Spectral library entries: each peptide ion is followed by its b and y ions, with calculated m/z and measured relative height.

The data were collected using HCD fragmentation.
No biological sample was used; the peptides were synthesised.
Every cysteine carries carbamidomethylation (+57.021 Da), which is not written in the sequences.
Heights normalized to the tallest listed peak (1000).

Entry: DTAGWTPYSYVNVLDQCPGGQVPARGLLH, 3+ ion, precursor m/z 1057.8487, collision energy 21
	156.08  53 (y1)
	217.08  55 (b2)
	269.16  17 (y2)
	288.12  48 (b3)
	345.14  300 (b4)
	382.23  21 (y7^2+)
	431.77  7 (y8^2+)
	439.27  8 (y4)
	531.22  518 (b5)
	601.34  75 (y12^2+)
	632.27  788 (b6)
	681.36  20 (y13^2+)
	729.32  11 (b7)
	745.39  28 (y14^2+)
	763.46  68 (y7)
	802.90  51 (y15^2+)
	859.44  56 (y16^2+)
	862.53  11 (y8)
	892.38  18 (b8)
	908.98  11 (y17^2+)
	966.00  49 (y18^2+)
	979.42  14 (b9)
	1015.53  50 (y19^2+)
	1097.07  44 (y20^2+)
	1140.58  63 (y21^2+)
	1201.68  39 (y12)
	1222.11  30 (y22^2+)
	1241.55  16 (b11)
	1270.64  1000 (y23^2+)
	1321.16  467 (y24^2+)
	1361.71  7 (y13)
	1414.20  28 (y25^2+)
	1442.71  43 (y26^2+)
	1454.66  11 (b13)
	1489.77  23 (y14)
	1567.74  7 (b14)
	1604.80  8 (y15)

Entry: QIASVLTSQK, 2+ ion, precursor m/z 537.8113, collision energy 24
	147.11  70 (y1)
	242.15  298 (b2)
	275.17  34 (y2)
	313.19  71 (b3)
	338.21  18 (y6^2+)
	362.20  179 (y3)
	381.72  66 (y7^2+)
	400.22  15 (b4)
	417.24  134 (y8^2+)
	463.25  442 (y4)
	473.78  10 (y9^2+)
	499.29  11 (b5)
	576.34  904 (y5)
	612.37  4 (b6)
	675.40  358 (y6)
	762.44  438 (y7)
	833.47  1000 (y8)
	928.51  5 (b9)
	946.56  44 (y9)

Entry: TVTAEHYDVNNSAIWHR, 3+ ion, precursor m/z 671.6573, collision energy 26
	175.12  100 (y1)
	201.12  315 (b2)
	249.63  15 (y3^2+)
	302.17  50 (b3)
	306.17  58 (y4^2+)
	312.18  99 (y2)
	341.69  48 (y5^2+)
	385.21  43 (y6^2+)
	442.23  48 (y7^2+)
	459.20  12 (b8^2+)
	498.26  335 (y3)
	499.25  137 (y8^2+)
	548.79  38 (y9^2+)
	565.76  39 (b10^2+)
	606.30  9 (y10^2+)
	611.34  314 (y4)
	622.78  104 (b11^2+)
	639.31  42 (b6)
	682.38  291 (y5)
	687.83  56 (y11^2+)
	701.82  30 (b13^2+)
	756.36  172 (y12^2+)
	769.41  160 (y6)
	802.37  31 (b7)
	820.88  99 (y13^2+)
	856.40  164 (y14^2+)
	883.45  99 (y7)
	906.92  1000 (y15^2+)
	917.40  102 (b8)
	919.93  14 (b16^2+)
	956.46  27 (y16^2+)
	997.50  53 (y8)
	1016.47  116 (b9)
	1130.51  84 (b10)
	1211.59  14 (y10)
	1244.55  29 (b11)
	1374.65  11 (y11)
	1402.62  27 (b13)
	1515.71  15 (b14)

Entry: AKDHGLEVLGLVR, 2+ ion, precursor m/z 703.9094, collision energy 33
	175.12  229 (y1)
	200.14  93 (b2)
	274.19  74 (y2)
	315.17  107 (b3)
	387.27  21 (y3)
	444.29  162 (y4)
	452.23  248 (b4)
	509.25  70 (b5)
	510.78  19 (b10^2+)
	546.83  731 (y10^2+)
	557.38  153 (y5)
	567.32  21 (b11^2+)
	604.34  442 (y11^2+)
	616.85  7 (b12^2+)
	622.33  95 (b6)
	656.45  206 (y6)
	668.39  165 (y12^2+)
	751.37  83 (b7)
	785.49  348 (y7)
	850.44  50 (b8)
	898.57  274 (y8)
	955.59  1000 (y9)
	963.53  50 (b9)
	1020.55  39 (b10)
	1092.65  261 (y10)
	1133.63  39 (b11)
	1207.68  169 (y11)
	1232.70  34 (b12)